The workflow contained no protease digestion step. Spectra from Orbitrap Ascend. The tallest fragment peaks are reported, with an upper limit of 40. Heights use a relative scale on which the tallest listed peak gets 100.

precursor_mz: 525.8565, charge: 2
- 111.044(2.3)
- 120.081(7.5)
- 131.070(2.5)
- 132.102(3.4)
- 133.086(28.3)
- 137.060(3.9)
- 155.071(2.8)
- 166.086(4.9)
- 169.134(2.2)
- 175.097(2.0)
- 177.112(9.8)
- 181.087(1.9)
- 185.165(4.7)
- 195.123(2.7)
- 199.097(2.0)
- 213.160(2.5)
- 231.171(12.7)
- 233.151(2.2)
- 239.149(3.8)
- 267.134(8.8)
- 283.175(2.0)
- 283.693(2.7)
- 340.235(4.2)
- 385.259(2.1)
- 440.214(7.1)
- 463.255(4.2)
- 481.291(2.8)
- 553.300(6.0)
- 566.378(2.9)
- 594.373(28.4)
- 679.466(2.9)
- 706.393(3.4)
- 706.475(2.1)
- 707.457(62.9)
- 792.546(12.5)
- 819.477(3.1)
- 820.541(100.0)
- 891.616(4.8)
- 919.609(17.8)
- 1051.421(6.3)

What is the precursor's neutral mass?
1049.698 Da, where the mass equals 2 times (m/z − 1.00728).

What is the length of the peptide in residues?
Peptide length = 9 residues.

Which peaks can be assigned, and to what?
[(132.102, "y1"), (231.171, "y2"), (481.291, "b4"), (594.373, "b5"), (707.457, "b6"), (820.541, "b7"), (919.609, "b8"), (213.160, "y2-H2O"), (566.378, "a5"), (679.466, "a6"), (792.546, "a7"), (891.616, "a8")]

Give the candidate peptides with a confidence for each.
IRPNIILVL (near certain)

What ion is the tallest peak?
m/z 820.541 is assigned as b7, that is, the first 7 residues (IRPNIIL), charge 1+.

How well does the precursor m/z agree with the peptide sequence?
The theoretical value, m/z 525.8553, yields a relative error of +2.2 ppm.

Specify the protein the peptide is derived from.
Extracellular sulfatase Sulf-1 (SULF1, Q8IWU6), residues 41 to 49 (other genes whose proteins hold it: 1).